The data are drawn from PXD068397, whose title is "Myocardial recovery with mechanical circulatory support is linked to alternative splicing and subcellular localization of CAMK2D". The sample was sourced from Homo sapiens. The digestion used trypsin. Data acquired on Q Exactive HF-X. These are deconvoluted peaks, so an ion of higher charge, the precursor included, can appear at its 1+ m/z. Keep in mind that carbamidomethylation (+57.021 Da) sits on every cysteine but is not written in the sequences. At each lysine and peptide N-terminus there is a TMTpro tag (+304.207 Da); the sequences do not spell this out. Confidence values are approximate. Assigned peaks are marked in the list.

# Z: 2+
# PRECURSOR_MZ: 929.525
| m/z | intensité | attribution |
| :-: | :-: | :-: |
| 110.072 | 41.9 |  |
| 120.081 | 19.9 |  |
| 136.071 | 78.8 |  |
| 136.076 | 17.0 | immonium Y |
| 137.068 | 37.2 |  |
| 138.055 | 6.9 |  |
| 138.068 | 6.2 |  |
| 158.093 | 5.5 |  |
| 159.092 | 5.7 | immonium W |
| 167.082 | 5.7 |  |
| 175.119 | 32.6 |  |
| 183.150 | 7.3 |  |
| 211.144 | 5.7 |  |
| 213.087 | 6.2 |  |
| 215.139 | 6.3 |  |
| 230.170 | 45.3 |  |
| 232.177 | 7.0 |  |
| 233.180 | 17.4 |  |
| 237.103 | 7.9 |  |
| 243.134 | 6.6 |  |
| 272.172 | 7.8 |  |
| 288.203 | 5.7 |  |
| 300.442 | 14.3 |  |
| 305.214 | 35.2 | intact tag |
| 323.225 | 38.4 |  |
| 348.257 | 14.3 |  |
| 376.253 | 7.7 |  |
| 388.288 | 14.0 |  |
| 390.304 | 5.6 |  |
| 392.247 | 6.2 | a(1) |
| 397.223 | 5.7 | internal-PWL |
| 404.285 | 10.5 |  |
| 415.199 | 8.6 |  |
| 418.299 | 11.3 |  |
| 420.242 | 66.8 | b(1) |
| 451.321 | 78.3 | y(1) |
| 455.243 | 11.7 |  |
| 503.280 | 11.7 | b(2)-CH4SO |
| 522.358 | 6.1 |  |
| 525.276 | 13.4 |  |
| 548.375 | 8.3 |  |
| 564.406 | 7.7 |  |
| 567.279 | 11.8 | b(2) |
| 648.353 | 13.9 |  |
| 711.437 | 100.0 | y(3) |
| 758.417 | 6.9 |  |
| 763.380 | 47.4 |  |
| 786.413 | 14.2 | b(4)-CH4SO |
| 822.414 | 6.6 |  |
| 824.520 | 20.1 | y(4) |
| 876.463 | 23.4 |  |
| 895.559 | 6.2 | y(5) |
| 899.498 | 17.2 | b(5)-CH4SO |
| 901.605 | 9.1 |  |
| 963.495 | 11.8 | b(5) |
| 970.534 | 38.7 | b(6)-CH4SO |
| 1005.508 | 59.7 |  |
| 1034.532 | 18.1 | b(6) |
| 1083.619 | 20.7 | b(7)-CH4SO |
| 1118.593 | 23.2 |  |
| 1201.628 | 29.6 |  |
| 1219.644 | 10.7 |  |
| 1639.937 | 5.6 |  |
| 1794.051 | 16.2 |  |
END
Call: DM(ox)PWLALPYK, almost certain, 99%
Modified residues: oxidation on M2 | Chemical formula: C76[13C]14H138N14[15N]4O21S | Theoretical neutral mass: 1857.0356 Da | Bonds covered: 6 of 9 | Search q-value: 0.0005 | Protein: Nucleoredoxin (NXN, Q6DKJ4) | Protein positions: 106-115 | Neutral mass: 1857.035 Da | Order taken from the database: P3-L5, P8-Y9